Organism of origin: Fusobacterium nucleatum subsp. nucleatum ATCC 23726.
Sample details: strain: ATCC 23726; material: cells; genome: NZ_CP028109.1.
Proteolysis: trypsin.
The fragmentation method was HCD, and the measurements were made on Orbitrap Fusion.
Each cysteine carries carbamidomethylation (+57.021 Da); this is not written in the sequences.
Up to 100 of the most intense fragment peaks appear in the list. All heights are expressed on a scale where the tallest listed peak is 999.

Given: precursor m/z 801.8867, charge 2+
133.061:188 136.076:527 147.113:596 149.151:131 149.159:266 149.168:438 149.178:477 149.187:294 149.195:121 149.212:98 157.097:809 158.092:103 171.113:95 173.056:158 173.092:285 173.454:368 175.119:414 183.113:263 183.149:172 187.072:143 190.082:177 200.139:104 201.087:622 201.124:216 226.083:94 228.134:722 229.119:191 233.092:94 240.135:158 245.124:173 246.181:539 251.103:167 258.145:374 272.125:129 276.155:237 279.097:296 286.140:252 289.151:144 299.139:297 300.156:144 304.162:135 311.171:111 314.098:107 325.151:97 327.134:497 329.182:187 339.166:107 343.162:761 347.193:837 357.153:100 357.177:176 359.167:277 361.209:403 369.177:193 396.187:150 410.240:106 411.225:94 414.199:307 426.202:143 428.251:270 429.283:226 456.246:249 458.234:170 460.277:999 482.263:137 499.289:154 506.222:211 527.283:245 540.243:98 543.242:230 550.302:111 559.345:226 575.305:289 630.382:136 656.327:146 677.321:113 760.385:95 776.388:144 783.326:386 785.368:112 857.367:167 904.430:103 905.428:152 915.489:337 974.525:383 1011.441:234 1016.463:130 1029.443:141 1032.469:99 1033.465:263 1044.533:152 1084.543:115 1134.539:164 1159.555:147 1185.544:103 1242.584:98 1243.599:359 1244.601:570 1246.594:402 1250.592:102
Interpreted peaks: 147.113 is y1 | 157.097 is b2 | 200.139 is a3 | 228.134 is b3 | 246.181 is y2 | 300.156 is internal-VAE | 329.182 is a4 | 339.166 is b4-H2O | 357.153 is internal-NGNA | 357.177 is b4 | 361.209 is y3 | 426.202 is b5-H2O | 460.277 is y4 | 559.345 is y5 | 630.382 is y6 | 915.489 is y9 | 1044.533 is y10 | 1159.555 is y11 | 1246.594 is y12
Possible peptides:
1. GVAESDENGNAVVDVK (prob. 99%)
Chemical formula: C65H107N19O28
Calculated monoisotopic mass: 1601.7533 Da
Error: +3.5 ppm
Bond coverage: 12 of 15
From protein: Alpha-2-macroglobulin family protein (HMPREF0397_0223, D5RAI8)
Protein positions: 962-977
Observed mass: 1601.759 Da